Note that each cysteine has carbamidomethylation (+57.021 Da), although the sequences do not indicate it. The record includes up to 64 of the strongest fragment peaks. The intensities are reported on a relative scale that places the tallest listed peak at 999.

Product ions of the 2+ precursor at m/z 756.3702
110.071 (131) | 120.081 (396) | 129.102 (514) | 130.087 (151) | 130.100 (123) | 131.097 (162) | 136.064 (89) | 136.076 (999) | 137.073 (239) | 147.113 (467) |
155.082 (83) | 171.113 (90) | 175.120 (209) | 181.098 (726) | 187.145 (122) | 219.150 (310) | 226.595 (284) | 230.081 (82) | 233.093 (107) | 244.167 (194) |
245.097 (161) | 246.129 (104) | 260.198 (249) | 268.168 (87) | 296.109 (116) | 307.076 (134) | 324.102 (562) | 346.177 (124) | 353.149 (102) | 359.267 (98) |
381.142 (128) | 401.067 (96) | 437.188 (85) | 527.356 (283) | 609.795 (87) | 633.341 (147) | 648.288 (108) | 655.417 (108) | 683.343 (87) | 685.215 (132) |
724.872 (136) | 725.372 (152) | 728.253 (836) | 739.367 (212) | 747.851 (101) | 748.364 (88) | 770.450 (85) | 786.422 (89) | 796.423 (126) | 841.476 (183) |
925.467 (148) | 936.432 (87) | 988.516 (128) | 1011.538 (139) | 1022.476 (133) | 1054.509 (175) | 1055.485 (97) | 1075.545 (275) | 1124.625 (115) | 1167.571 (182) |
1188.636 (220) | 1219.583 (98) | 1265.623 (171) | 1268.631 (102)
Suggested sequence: YCLSM(ox)ADQPAVLK (confidence 0.99)
Molecular formula: C65H106N16O21S2 | Precursor mass error: +6.5 ppm | Measured neutral mass: 1510.726 Da | Order taken from the database: Y1-C2, P9-A10
Peaks accounted for: 129.102 -> y1-18 | 130.087 -> y1-17 | 136.076 -> immonium Y | 147.113 -> y1 | 260.198 -> y2 | 268.168 -> int PAV | 296.109 -> a2 | 324.102 -> b2 | 359.267 -> y3 | 437.188 -> b3 | 527.356 -> y5 | 655.417 -> y6 | 747.851 -> parent-17^2 | 770.450 -> y7 | 841.476 -> y8 | 988.516 -> y9 | 1075.545 -> y10 | 1188.636 -> y11

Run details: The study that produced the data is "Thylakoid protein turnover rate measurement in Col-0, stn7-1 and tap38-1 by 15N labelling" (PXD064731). The sample derives from Arabidopsis thaliana. The sample: strain: Col-0; genotype: wild type; treatment: 15N metabolic labelling. The proteins had been digested by trypsin. The instrument in this experiment was Orbitrap Exploris 240; ions were fragmented by HCD.